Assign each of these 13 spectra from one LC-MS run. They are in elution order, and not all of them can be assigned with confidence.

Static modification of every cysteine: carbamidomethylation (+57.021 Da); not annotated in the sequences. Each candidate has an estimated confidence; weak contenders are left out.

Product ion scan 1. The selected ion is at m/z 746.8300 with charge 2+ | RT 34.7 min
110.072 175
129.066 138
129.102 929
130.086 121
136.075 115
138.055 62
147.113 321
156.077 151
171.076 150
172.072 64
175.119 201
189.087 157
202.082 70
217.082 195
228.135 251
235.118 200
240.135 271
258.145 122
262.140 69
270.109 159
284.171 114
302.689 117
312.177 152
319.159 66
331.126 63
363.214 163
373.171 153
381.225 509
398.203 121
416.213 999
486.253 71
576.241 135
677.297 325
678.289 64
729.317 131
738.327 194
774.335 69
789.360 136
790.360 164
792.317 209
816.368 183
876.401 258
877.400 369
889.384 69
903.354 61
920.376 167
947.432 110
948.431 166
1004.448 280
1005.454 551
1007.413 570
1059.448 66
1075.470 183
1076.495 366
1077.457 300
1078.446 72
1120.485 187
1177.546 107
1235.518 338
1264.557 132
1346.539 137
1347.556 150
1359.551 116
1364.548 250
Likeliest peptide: KEDLSQDTCPGDK
Certainty: 99%
Calculated mass: 1491.6511 Da | Explained intensity: 54% | Bonds covered: 12 of 12 | Protein: Zinc finger protein 264 (ZNF264, O43296)
Assigned peaks: y1-H2O 129.102 | y1-NH3 130.086 | y1 147.113 | internal DT-CO 189.087 | internal DT 217.082 | b2-H2O 240.135 | b2 258.145 | y2 262.140 | internal PGD 270.109 | y3 319.159 | internal SQD 331.126 | b3 373.171 | y4-H2O 398.203 | y4 416.213 | b4 486.253 | y5 576.241 | y6 677.297 | p-NH3 2+ 738.327 | y7 792.317 | b7 816.368 | y8-NH3 903.354 | y8 920.376 | y9 1007.413 | b9-H2O 1059.448 | b9 1077.457 | y10 1120.485 | y11 1235.518 | b12 1346.539 | y12-NH3 1347.556 | y12 1364.548

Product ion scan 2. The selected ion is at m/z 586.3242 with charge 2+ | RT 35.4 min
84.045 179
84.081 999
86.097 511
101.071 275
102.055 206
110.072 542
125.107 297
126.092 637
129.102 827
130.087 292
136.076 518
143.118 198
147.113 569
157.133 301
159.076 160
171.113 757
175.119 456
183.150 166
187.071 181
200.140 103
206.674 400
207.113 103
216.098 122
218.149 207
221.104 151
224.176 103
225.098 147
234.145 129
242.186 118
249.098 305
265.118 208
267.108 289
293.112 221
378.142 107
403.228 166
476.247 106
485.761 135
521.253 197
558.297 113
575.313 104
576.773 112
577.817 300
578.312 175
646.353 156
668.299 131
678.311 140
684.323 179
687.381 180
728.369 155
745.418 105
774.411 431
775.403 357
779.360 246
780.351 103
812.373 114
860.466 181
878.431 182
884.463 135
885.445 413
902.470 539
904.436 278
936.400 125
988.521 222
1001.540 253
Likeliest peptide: (ac)-KVQSGNINAAK
Certainty: 99%
Calculated mass: 1170.6357 Da | Explained intensity: 44% | Bonds covered: 7 of 10 | Protein: T-complex protein 1 subunit gamma (CCT3, P49368)
Assigned peaks: immonium Q-NH3 84.045 | immonium K-NH3 84.081 | immonium L/I 86.097 | immonium Q 101.071 | y1-H2O 129.102 | y1-NH3 130.087 | a1 143.118 | y1 147.113 | b1 171.113 | y2-H2O 200.140 | y2 218.149 | a2 242.186 | y4 403.228 | p-NH3 2+ 577.817 | y7 687.381 | y8 774.411 | y9-H2O 884.463 | y9-NH3 885.445 | y9 902.470 | y10 1001.540

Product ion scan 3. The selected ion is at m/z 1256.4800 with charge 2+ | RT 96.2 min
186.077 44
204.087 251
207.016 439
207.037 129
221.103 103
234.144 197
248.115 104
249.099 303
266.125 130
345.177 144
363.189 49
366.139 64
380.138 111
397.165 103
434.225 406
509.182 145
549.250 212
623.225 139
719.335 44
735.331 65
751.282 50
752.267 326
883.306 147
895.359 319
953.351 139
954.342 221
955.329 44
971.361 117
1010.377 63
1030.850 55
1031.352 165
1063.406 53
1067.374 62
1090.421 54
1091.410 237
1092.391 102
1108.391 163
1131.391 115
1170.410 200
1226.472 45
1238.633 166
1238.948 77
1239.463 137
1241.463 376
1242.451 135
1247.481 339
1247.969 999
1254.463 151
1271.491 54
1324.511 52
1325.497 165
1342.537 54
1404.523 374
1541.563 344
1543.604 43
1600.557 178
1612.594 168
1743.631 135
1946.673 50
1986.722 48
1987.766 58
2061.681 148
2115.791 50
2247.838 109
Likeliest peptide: QHMENEMAHYACDCWDAESK
Certainty: 99%
Calculated mass: 2510.9348 Da | Explained intensity: 78% | Bonds covered: 16 of 19 | Protein: Glycine--tRNA ligase (GARS1, P41250)
Assigned peaks: y2 234.144 | b2-H2O 248.115 | b2-NH3 249.099 | b2 266.125 | y3-H2O 345.177 | y3 363.189 | b3-NH3 380.138 | b3 397.165 | y4 434.225 | b4-NH3 509.182 | y5 549.250 | b5-NH3 623.225 | y6 735.331 | b6-H2O 751.282 | b6-NH3 752.267 | b7-NH3 883.306 | y7 895.359 | b8-H2O 953.351 | b8-NH3 954.342 | b8 971.361 | y8 1010.377 | b16-H2O 2+ 1030.850 | b16-NH3 2+ 1031.352 | b9-H2O 1090.421 | b9-NH3 1091.410 | b18-NH3 2+ 1131.391 | y9 1170.410 | y10 1241.463 | p-H2O 2+ 1247.481 | p-NH3 2+ 1247.969 | b10-NH3 1254.463 | b10 1271.491 | b11-H2O 1324.511 | b11-NH3 1325.497 | b11 1342.537 | y11 1404.523 | y12 1541.563 | b13-NH3 1600.557 | y13 1612.594 | y14 1743.631 | b15-NH3 1946.673 | y16 1986.722 | b16-NH3 2061.681 | y17 2115.791

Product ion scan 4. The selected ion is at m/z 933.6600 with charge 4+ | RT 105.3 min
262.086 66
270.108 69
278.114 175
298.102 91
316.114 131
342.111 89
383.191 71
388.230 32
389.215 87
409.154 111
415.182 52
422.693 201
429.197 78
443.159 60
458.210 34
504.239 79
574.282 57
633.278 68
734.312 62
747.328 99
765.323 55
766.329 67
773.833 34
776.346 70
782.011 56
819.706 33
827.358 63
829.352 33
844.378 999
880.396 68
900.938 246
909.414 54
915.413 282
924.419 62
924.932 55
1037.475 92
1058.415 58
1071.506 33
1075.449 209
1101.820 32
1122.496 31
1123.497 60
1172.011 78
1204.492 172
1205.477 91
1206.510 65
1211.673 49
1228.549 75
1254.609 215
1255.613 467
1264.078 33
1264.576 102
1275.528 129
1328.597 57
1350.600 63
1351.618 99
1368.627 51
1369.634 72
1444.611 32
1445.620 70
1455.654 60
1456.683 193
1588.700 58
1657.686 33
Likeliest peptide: EADLVTTHELGHNFGAEHDPDGLAECAPNEDQGGK picked at isotope +1
Certainty: 85%
Calculated mass: 3729.6238 Da | Explained intensity: 52% | Bonds covered: 14 of 34 | Protein: Disintegrin and metalloproteinase domain-containing protein 17 (ADAM17, P78536)
Assigned peaks: internal PDG 270.108 | b3-H2O 298.102 | b3 316.114 | internal PDGL 383.191 | y4 389.215 | y8 2+ 422.693 | b4 429.197 | y9 2+ 458.210 | y5 504.239 | y6 633.278 | y7 747.328 | y8-NH3 827.358 | y16 2+ 829.352 | y8 844.378 | y9 915.413 | b19 2+ 1037.475 | y10-NH3 1058.415 | y10 1075.449 | b22 2+ 1172.011 | y11 1204.492 | b23 2+ 1228.549 | b24 2+ 1264.078 | b24 2+ iso1 1264.576 | y12 1275.528 | b25 2+ 1328.597 | y14 1445.620 | y16 1657.686

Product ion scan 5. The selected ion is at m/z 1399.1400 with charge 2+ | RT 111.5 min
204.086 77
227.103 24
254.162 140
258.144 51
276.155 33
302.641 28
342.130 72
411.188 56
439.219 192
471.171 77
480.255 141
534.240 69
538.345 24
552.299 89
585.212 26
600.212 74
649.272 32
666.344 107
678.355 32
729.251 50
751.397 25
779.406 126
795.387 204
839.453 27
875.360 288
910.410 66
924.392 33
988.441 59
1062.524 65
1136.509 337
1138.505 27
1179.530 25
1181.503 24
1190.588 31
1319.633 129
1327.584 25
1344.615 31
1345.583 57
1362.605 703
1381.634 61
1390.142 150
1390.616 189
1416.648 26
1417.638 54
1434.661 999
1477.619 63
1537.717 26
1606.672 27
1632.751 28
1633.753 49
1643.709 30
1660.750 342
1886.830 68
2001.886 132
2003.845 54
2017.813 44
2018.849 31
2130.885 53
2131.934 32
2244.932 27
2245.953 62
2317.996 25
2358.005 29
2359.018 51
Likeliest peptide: RPPEPTTPWQEDPEPEDENLYEK picked at isotope +1
Certainty: 90%
Calculated mass: 2795.2562 Da | Explained intensity: 78% | Bonds covered: 15 of 22 | Protein: NADH dehydrogenase [ubiquinone] 1 beta subcomplex subunit 11, mitochondrial (NDUFB11, Q9NX14)
Assigned peaks: internal PE 227.103 | b2 254.162 | y2-H2O 258.144 | y2 276.155 | internal EDP 342.130 | y3 439.219 | internal EDPE 471.171 | b4 480.255 | y4 552.299 | internal PEDEN 585.212 | y5 666.344 | b6 678.355 | b7 779.406 | y6 795.387 | y7 910.410 | b9 1062.524 | y9 1136.509 | b20 2+ 1179.530 | b10 1190.588 | b11 1319.633 | y11-H2O 1344.615 | y11-NH3 1345.583 | y11 1362.605 | p-NH3 2+ 1390.142 | b12-H2O 1416.648 | b12-NH3 1417.638 | b12 1434.661 | y12 1477.619 | y13 1606.672 | a14 1632.751 | a14 iso1 1633.753 | b14-NH3 1643.709 | b14 1660.750 | b16 1886.830 | b17 2001.886 | b18 2130.885 | b19 2244.932 | b19 iso1 2245.953 | b20 2358.005 | b20 iso1 2359.018

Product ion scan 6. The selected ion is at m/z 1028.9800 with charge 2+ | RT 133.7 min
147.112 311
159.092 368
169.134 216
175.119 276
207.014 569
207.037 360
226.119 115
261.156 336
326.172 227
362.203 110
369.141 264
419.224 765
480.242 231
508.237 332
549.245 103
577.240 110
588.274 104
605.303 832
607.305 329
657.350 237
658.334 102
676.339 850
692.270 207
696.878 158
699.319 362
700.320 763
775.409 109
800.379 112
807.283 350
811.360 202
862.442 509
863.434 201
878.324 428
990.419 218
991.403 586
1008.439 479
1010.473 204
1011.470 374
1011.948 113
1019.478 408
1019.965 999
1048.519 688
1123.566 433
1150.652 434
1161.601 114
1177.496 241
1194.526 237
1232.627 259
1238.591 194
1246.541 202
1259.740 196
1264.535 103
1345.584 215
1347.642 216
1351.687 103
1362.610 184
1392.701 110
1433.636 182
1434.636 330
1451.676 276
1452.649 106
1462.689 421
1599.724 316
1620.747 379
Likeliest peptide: QEQAHDDAIWSVAWGTNK picked at isotope +1
Certainty: 90%
Calculated mass: 2054.9446 Da | Explained intensity: 57% | Bonds covered: 13 of 17 | Protein: Superkiller complex protein 8 (SKIC8, Q9GZS3)
Assigned peaks: y1 147.112 | immonium W 159.092 | y2 261.156 | y3 362.203 | b3-NH3 369.141 | y4 419.224 | b5-NH3 577.240 | y5-NH3 588.274 | y5 605.303 | y6-H2O 658.334 | y6 676.339 | b6-NH3 692.270 | y7 775.409 | y14 2+ 800.379 | b7-NH3 807.283 | y8 862.442 | b8-NH3 878.324 | b9-H2O 990.419 | b9-NH3 991.403 | b9 1008.439 | p-H2O 2+ 1019.478 | p-NH3 2+ 1019.965 | y9 1048.519 | y10 1161.601 | b10-NH3 1177.496 | b10 1194.526 | y11 1232.627 | b11-NH3 1264.535 | b12-H2O 1362.610 | b13-H2O 1433.636 | b13-NH3 1434.636 | y13 1462.689

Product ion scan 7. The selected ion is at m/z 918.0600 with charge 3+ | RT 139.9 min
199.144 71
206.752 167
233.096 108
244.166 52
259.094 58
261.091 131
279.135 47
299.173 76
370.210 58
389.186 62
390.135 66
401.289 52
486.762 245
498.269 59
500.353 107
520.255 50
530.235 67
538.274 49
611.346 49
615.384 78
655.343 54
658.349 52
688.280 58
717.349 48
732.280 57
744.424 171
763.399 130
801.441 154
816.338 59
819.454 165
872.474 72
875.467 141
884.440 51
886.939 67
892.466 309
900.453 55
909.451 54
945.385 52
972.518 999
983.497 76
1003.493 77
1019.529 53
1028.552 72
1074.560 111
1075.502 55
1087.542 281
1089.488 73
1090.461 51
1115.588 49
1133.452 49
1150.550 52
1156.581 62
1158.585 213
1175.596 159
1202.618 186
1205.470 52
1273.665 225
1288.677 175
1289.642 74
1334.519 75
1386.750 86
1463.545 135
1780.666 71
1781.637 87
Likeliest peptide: MEEEEGAKGEDEEMADPMEDVIIR
Certainty: 99%
Calculated mass: 2751.1561 Da | Explained intensity: 44% | Bonds covered: 13 of 23 | Protein: RRP12-like protein (RRP12, Q5JTH9)
Assigned peaks: a2 233.096 | internal EE 259.094 | b2 261.091 | b3 390.135 | y3 401.289 | y8 2+ 486.762 | y4 500.353 | y5 615.384 | b13 2+ 732.280 | y6 744.424 | y7 875.467 | y8 972.518 | y9 1087.542 | y10 1158.585 | b11 1205.470 | y11 1289.642 | b12 1334.519 | b13 1463.545 | b16 1780.666

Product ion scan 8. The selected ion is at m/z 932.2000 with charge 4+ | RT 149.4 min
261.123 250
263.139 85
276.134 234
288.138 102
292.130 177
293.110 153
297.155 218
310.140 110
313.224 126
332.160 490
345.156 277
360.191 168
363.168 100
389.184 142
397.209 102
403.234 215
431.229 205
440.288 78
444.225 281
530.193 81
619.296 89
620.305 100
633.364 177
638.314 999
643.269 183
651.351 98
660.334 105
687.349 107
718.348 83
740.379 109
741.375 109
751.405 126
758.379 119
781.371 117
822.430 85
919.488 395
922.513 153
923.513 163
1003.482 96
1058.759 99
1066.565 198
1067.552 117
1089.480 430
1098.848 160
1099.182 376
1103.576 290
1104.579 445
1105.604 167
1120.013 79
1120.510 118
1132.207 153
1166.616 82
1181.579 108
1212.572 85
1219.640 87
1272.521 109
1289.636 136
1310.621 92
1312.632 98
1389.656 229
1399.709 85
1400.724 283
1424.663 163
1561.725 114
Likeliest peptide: APYVGMVTKPANEQSQDFSIHNEDFPALPGSSYK picked at isotope +1
Certainty: 85%
Calculated mass: 3723.7515 Da | Explained intensity: 46% | Bonds covered: 16 of 33 | Protein: CCR4-NOT transcription complex subunit 2 (CNOT2, Q9NZN8)
Assigned peaks: internal VGM 288.138 | b3 332.160 | internal PYV 360.191 | internal GMVT 389.184 | y3 397.209 | a4 403.234 | b4 431.229 | b6 619.296 | y6-H2O 620.305 | y6 638.314 | b7 718.348 | y7 751.405 | y14 2+ 781.371 | y8 822.430 | y9 919.488 | y18-H2O 2+ 1003.482 | y10 1066.565 | y30 3+ 1098.848 | y30 3+ iso1 1099.182 | y20 2+ 1120.013 | y20 2+ iso1 1120.510 | y11 1181.579 | y12 1310.621 | y25 2+ 1389.656 | y13 1424.663 | y14 1561.725

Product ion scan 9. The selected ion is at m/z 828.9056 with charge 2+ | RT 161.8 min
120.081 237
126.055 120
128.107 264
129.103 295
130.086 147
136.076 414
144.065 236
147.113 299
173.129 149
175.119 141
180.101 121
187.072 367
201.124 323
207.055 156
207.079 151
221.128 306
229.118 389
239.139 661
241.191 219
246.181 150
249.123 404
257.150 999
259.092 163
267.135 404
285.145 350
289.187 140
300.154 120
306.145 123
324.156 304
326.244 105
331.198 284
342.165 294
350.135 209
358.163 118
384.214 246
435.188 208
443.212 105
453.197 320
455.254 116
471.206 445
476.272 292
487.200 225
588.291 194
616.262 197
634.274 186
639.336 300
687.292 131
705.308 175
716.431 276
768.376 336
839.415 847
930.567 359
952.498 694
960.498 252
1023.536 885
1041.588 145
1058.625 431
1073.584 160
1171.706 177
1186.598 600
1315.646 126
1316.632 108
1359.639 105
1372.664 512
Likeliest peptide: (ac)-ELGEYALAEYTEVK
Certainty: 99%
Calculated mass: 1655.7930 Da | Explained intensity: 63% | Bonds covered: 11 of 13 | Protein: Retinaldehyde dehydrogenase 3 (ALDH1A3, P47895)
Assigned peaks: y1-H2O 129.103 | y1-NH3 130.086 | immonium Y 136.076 | a1 144.065 | y1 147.113 | internal GE 187.072 | internal EV-CO 201.124 | internal EV 229.118 | y2 246.181 | a2 257.150 | b2-H2O 267.135 | b2 285.145 | internal LGE 300.154 | b3-H2O 324.156 | b3 342.165 | internal GEY 350.135 | a4 443.212 | b4-H2O 453.197 | b4 471.206 | y4 476.272 | b5-H2O 616.262 | b5 634.274 | y5 639.336 | b6-H2O 687.292 | b6 705.308 | y6 768.376 | y7 839.415 | y8 952.498 | y9 1023.536 | y10 1186.598 | y11 1315.646 | y12 1372.664

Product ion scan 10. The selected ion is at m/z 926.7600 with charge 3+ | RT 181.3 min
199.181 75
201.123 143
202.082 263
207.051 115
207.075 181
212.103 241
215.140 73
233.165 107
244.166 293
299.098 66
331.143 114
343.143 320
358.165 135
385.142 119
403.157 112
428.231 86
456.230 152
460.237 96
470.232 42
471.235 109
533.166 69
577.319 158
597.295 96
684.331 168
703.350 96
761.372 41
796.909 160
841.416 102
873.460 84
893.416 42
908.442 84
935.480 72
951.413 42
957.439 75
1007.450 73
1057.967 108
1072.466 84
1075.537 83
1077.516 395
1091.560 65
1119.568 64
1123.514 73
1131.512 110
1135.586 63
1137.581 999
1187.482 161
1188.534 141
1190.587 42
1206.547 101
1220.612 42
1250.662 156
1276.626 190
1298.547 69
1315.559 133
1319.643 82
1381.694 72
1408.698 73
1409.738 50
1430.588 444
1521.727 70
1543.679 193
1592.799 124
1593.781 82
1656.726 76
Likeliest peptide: NSNSLFTLDELIDQDDCISHSEPK picked at isotope +1
Certainty: 90%
Calculated mass: 2776.2498 Da | Explained intensity: 33% | Bonds covered: 17 of 23 | Protein: Zinc finger protein 638 (ZNF638, Q14966)
Assigned peaks: b2 202.082 | y2 244.166 | b3-NH3 299.098 | b4-H2O 385.142 | b4 403.157 | y4 460.237 | y5 597.295 | y6 684.331 | y15 2+ 893.416 | y8 957.439 | y17 2+ 1007.450 | y18 2+ 1057.967 | y9 1072.466 | y19 2+ 1131.512 | y10 1187.482 | y11-NH3 1298.547 | y11 1315.559 | y12 1430.588 | y13 1543.679 | y14 1656.726

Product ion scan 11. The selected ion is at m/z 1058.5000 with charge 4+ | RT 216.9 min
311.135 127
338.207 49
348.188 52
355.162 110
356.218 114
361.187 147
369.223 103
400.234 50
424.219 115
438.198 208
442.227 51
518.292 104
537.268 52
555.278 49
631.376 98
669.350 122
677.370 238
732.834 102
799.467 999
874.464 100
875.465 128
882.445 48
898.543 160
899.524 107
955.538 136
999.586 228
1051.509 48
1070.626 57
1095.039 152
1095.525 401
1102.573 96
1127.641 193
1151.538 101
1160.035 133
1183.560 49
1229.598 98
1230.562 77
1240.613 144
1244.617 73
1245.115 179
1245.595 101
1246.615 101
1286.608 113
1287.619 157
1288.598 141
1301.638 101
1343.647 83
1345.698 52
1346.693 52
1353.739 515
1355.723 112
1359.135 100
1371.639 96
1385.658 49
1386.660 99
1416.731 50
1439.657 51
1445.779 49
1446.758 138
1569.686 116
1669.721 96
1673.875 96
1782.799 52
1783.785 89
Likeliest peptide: NFVENFCAITGQSLNHVLCNQ(deam)DSDLPEGATVPALGLSNK
Certainty: 30%
Not ruled out: NFVENFCAITGQSLNHVLCNQDSDLPEGATVPALGLSNK picked at isotope +1 (20%); NFVEN(deam)FCAITGQSLNHVLCNQDSDLPEGATVPALGLSNK (15%); NFVENFCAITGQSLNHVLCN(deam)QDSDLPEGATVPALGLSNK (10%)
Assigned peaks for the first candidate: y3 348.188 | internal PEGA 355.162 | b3 361.187 | y8 2+ 400.234 | y5 518.292 | internal PEGATV 555.278 | y6 631.376 | y14 2+ 677.370 | y8 799.467 | y9 898.543 | y10 999.586 | y11 1070.626 | y12 1127.641 | b20-NH3 2+ 1151.538 | b20 2+ 1160.035 | y14 1353.739 | b25 2+ 1439.657

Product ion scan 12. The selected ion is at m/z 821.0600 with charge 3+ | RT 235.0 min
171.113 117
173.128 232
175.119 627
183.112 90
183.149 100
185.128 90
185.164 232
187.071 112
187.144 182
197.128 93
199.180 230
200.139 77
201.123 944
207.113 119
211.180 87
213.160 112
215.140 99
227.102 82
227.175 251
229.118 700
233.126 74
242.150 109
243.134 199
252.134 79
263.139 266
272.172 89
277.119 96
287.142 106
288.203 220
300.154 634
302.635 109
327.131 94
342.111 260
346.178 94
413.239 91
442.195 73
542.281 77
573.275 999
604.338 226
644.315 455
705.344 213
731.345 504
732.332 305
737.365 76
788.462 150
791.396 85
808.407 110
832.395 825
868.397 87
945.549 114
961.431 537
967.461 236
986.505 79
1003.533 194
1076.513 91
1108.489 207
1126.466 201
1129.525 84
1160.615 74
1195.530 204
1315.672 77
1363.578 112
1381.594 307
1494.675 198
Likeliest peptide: DLALEYYVLGESFETSAPWDR
Certainty: 99%
Calculated mass: 2460.1485 Da | Explained intensity: 68% | Bonds covered: 16 of 20 | Protein: Alkyldihydroxyacetonephosphate synthase, peroxisomal (AGPS, O00116)
Assigned peaks: internal LG 171.113 | y1 175.119 | internal LA 185.128 | internal VL-CO 185.164 | internal GE 187.071 | a2 201.123 | internal VL 213.160 | internal LE-CO 215.140 | b2 229.118 | internal LE 243.134 | internal YV 263.139 | internal FE 277.119 | y4 2+ 287.142 | b3 300.154 | internal YY 327.131 | b4 413.239 | b5 542.281 | y4 573.275 | y5 644.315 | b6 705.344 | y6 731.345 | y7 832.395 | b7 868.397 | y8 961.431 | b8 967.461 | y9 1108.489 | y10 1195.530 | y12-H2O 1363.578 | y12 1381.594 | y13 1494.675

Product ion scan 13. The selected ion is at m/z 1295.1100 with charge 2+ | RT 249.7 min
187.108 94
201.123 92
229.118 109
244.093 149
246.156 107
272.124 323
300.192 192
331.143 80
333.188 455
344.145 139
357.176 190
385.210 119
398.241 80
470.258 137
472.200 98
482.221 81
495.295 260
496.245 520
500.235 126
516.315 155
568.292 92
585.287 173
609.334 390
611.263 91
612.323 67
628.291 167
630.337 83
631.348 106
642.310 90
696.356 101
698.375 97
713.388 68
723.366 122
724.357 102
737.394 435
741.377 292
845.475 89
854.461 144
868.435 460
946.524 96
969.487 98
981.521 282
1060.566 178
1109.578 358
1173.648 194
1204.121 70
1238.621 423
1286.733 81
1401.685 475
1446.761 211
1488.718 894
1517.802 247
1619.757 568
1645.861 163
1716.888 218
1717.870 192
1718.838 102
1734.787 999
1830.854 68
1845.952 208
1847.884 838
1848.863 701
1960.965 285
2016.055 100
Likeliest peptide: GVDLDQLLDMSYEQLMQLYSAR picked at isotope +1
Certainty: 90%
Calculated mass: 2587.2298 Da | Explained intensity: 59% | Bonds covered: 17 of 21 | Protein: Small ribosomal subunit protein uS19 (RPS15, P62841)
Assigned peaks: internal DL-CO 201.123 | internal DL 229.118 | internal DQ 244.093 | y2 246.156 | b3 272.124 | y3 333.188 | internal DLD 344.145 | internal LDQ 357.176 | b4 385.210 | internal LDQL 470.258 | b5-H2O 482.221 | b5 500.235 | y5 609.334 | b6-NH3 611.263 | b6 628.291 | b7-H2O 723.366 | b7-NH3 724.357 | y6 737.394 | b7 741.377 | b8 854.461 | y7 868.435 | b9 969.487 | y8 981.521 | y9 1109.578 | y10 1238.621 | y11 1401.685 | y12 1488.718 | y13 1619.757 | y14 1734.787 | y15-NH3 1830.854 | y16 1960.965

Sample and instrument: Species of origin: Homo sapiens. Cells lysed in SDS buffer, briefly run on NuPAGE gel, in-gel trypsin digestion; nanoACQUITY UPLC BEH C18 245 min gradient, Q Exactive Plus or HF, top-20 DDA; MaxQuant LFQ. The sample: strain: OVISE; material: cultured cells; genotype: ARID1A mutant with tet-inducible wild-type ARID1A; treatment: vehicle (DMSO); time: 96 h; medium: RPMI 1640 with 10% fetal calf serum. Proteins were subjected to digestion with trypsin. Dissociation method: HCD.